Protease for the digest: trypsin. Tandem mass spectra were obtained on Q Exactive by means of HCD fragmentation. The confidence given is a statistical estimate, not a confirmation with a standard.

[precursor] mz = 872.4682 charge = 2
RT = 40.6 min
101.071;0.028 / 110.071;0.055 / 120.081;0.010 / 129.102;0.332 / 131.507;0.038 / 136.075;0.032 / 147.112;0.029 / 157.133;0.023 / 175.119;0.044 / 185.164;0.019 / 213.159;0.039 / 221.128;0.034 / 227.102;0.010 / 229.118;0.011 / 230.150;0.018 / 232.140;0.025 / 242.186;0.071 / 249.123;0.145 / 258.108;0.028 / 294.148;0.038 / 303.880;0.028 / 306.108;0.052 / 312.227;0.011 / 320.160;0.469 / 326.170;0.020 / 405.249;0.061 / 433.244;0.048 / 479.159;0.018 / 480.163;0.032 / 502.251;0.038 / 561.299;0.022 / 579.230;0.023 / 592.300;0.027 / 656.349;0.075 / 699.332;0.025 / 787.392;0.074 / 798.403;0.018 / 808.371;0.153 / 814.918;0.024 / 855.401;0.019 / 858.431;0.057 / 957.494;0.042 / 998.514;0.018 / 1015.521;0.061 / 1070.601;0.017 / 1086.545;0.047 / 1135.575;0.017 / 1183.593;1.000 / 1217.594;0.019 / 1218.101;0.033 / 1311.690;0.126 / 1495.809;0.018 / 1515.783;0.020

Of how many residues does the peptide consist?
A total of 16 residues.

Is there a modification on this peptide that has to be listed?
No, none.

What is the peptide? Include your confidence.
TFAIKPEVAPELSEGR
How sure: 99%

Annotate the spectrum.
175.119 -> y1 +R | 232.140 -> y2 +G | 561.299 -> y5 +LSE | 787.392 -> y7 +PE | 858.431 -> y8 +A | 957.494 -> y9 +V | 1086.545 -> y10 +E | 1183.593 -> y11 +P | 592.300 -> y11^2 | 1311.690 -> y12 +K | 656.349 -> y12^2 | 1495.809 -> y14 +AI | 249.123 -> b2 +TF | 320.160 -> b3 +A | 433.244 -> b4 +I | 221.128 -> a2 | 405.249 -> a4 | 227.102 -> internal-PE | 229.118 -> internal-EV | 242.186 -> internal-IK | 326.170 -> internal-PEV | 120.081 -> immonium F